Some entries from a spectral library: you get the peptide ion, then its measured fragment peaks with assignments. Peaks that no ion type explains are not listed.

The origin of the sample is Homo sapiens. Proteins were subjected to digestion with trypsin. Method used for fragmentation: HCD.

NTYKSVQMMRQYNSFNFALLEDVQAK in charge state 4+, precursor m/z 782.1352
120.081  0.971 [Imm-F]
129.103  0.078 [y1-H2O]
136.076  0.122 [Imm-Y]
147.114  0.069 [y1]
199.181  0.125 [internal LL-CO]
216.098  0.090 [b2]
218.150  0.076 [y2]
219.113  0.036 [internal FA]
227.176  0.060 [internal LL]
234.124  0.081 [internal FN-CO]
235.108  0.035 [internal SF]
262.119  0.125 [internal FN]
328.198  0.056 [y3-H2O]
329.182  0.105 [y3-NH3]
333.157  0.036 [internal NFA]
343.162  0.036 [internal DVQ]
346.209  0.175 [y3]
349.152  0.037 [internal NSF]
358.160  0.035 [internal LED]
401.720  0.063 [y7^2+]
445.280  0.171 [y4]
560.306  0.349 [y5]
577.938  0.079 [b14^3+]
578.270  0.096 [b14^3+ iso1]
671.337  0.072 [y6-H2O]
689.348  0.979 [y6]
713.999  0.383 [b17^3+]
802.433  1.000 [y7]
822.889  0.172 [b13^2+]
857.391  0.201 [b14-H2O^2+]
866.404  0.287 [b14^2+]
915.516  0.683 [y8]
930.934  0.074 [b15-H2O^2+]
931.438  0.126 [b15-H2O^2+ iso1]
939.936  0.215 [b15^2+]
986.559  0.309 [y9]
996.958  0.809 [b16^2+]
1070.498  0.135 [b17^2+]
1097.491  0.110 [b18-NH3^2+]
1106.013  0.229 [b18^2+]
1106.517  0.373 [b18^2+ iso1]
1133.619  0.101 [y10]
1162.545  0.096 [b19^2+]
1247.666  0.072 [y11]
Est. probability: 0.99

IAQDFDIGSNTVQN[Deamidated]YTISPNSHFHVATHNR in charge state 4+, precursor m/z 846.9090
136.077  0.259 [Imm-Y]
157.135  0.130 [a2]
175.120  0.092 [y1]
185.130  0.168 [b2]
200.104  0.081 [internal AQ]
201.124  0.083 [internal TV]
244.094  0.264 [internal QD]
263.105  0.088 [internal DF]
313.189  0.126 [b3]
315.132  0.124 [internal AQD]
360.155  0.080 [internal GSNT]
376.191  0.077 [internal FDI]
378.132  0.162 [internal DFD]
426.225  0.097 [y3]
428.218  0.149 [b4]
527.273  0.134 [y4]
559.787  0.086 [y9^2+]
575.285  0.110 [b5]
598.309  0.343 [y5]
690.314  0.296 [b6]
697.381  0.158 [y6]
700.347  0.091 [y12-NH3^2+]
708.853  0.799 [y12^2+]
743.365  0.094 [y13-H2O^2+]
743.857  0.096 [y13-NH3^2+]
752.368  1.000 [y13^2+]
803.398  0.196 [b7]
808.910  0.608 [y14^2+]
834.442  0.265 [y7]
859.435  0.772 [y15^2+]
932.456  0.086 [y16-NH3^2+]
940.966  0.467 [y16^2+]
981.509  0.203 [y8]
989.473  0.077 [y17-H2O^2+]
998.482  0.556 [y17^2+]
1053.515  0.131 [y18-H2O^2+]
1054.003  0.563 [y18-NH3^2+]
1062.511  0.601 [y18^2+]
1112.050  0.091 [y19^2+]
1118.571  0.151 [y9]
1144.539  0.134 [b11-H2O]
1145.527  0.122 [b11-NH3]
1162.551  0.190 [b11]
1291.626  0.077 [y23^2+]
1292.121  0.134 [y23^2+ iso1]
1416.702  0.136 [y12]
1503.724  0.094 [y13]
Est. probability: 0.98